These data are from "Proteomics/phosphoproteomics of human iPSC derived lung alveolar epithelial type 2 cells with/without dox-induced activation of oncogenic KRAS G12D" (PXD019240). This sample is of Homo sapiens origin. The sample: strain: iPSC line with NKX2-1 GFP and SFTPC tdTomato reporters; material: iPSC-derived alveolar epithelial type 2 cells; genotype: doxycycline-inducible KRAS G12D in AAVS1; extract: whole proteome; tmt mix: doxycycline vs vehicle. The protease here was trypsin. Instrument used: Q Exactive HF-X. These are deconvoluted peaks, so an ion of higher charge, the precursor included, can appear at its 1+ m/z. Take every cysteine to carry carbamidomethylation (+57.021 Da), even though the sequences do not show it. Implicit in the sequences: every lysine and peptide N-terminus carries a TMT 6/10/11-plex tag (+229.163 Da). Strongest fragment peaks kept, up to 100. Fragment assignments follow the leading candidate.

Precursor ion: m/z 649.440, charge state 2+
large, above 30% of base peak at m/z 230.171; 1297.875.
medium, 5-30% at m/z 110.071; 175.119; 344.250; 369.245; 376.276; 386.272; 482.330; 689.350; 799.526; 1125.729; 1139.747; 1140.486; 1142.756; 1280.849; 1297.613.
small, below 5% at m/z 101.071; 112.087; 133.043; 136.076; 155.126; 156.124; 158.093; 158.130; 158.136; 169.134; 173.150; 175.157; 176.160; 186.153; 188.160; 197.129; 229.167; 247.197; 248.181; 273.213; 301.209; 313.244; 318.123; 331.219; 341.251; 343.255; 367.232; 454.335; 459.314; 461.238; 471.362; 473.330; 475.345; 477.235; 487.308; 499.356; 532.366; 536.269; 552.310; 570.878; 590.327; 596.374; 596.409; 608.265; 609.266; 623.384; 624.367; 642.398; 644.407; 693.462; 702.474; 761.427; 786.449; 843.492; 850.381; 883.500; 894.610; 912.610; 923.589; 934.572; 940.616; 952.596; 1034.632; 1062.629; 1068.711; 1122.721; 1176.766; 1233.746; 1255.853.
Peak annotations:
mz,ion
376.276,y1
475.345,y2
532.366,y3
702.474,y5
799.526,y6
912.610,y7
386.272,b1
499.356,b2
596.409,b3
482.330,b2-NH3
471.362,a2
1297.875,prec
112.087,immonium R-NH3
230.171,cleaved tag
Candidate peptides:
1) RIPIGGVK - fairly confident, 90%
Chemical formula: C54[13C]8H110N14[15N]2O13
Calculated mass: 1296.8647 Da
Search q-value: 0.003
Source protein: E3 ubiquitin-protein ligase RBBP6 (RBBP6, Q7Z6E9)
Species: Homo sapiens
Residues whose order the peaks leave open: I4-G5